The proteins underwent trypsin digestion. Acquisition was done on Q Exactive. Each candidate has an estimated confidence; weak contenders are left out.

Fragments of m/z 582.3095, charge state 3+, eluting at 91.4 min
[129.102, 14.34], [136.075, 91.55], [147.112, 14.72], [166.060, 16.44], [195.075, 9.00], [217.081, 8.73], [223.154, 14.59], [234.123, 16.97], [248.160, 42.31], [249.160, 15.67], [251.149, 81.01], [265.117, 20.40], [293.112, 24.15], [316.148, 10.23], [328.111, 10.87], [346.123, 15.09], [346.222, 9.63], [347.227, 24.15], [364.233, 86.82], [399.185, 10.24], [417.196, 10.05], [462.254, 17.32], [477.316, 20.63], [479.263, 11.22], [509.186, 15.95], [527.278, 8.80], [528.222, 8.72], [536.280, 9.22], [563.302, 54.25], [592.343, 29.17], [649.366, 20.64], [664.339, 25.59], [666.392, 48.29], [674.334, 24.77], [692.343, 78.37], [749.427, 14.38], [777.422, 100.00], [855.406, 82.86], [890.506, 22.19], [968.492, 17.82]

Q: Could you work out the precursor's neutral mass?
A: Multiplying (m/z − 1.00728) by 3 gives a neutral mass of 1743.907 Da.

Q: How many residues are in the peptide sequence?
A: It contains 15 residues.

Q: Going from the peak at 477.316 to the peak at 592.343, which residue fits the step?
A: Gap of 115.027 observed, consistent with residue mass 115.027 for aspartate (D).

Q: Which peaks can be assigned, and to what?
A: y1 (147.112), y2 (248.160), y3 (347.227), y4 (462.254), y5 (563.302), y6 (692.343), y7 (855.406), y8 (968.492), b2 (251.149), b3 (364.233), b4 (477.316), b5 (592.343), b6 (649.366), b7 (777.422), b8 (890.506), y1-H2O (129.102), y6-H2O (674.334), b3-H2O (346.222), a2 (223.154), a7 (749.427), int(TD) (217.081), int(YE-CO) (265.117), int(YE) (293.112), int(TDV) (316.148), int(ETD-H2O) (328.111), int(ETD) (346.123), int(TDVT) (417.196), int(HLLD) (479.263), int(YETD) (509.186), immonium Y (136.075)

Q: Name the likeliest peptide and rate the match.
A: IHLLDGQLYETDVTK
Posterior probability: 99%
Competing matches: nothing close

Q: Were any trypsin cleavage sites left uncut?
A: Missed sites: 0.